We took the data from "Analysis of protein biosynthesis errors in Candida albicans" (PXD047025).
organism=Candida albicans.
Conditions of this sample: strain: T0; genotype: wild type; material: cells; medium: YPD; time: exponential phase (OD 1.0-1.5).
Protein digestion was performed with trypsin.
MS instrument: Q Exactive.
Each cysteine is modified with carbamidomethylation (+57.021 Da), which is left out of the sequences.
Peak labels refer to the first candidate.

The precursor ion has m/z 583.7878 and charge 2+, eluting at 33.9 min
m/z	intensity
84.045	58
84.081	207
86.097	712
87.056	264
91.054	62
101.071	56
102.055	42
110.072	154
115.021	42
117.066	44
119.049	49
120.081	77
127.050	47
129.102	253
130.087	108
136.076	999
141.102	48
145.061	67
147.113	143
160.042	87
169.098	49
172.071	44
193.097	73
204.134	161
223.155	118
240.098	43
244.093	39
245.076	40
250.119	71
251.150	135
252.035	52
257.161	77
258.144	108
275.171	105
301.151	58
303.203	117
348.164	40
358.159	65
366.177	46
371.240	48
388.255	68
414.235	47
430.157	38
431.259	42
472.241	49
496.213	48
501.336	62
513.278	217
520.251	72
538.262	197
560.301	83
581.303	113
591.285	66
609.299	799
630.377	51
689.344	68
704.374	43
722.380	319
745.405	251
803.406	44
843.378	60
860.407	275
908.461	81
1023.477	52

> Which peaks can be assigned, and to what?
imm Y	136.076
imm L/I	86.097
imm N	87.056
y1-H2O+	129.102
y6+	745.405
imm K-NH3	84.081
y1+	147.113
y1-NH3+	130.087
y2-NH3+	258.144
y2+	275.171
y7+	908.461
y2-H2O+	257.161
y3+	388.255
b2+	145.061
internal-DEL	358.159
y4+	501.336
imm E-H2O	84.045
imm Q	101.071
y5+	630.377
b2-H2O+	127.050
a2+	117.066
imm E	102.055

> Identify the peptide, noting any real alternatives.
1. GSNYDELIQK: very high
Further peaks fit a co-eluting peptide: HIDTAAIYGNEEQVGK, charge 3, m/z 582.29; its peaks: y2+ 204.134, b2+ 251.150, y3+ 303.203, b3+ 366.177, y4+ 431.259, b5+ 538.262, y5+ 560.301, b6+ 609.299, y6+ 689.344, b7+ 722.380, y8+ 860.407, y9+ 1023.477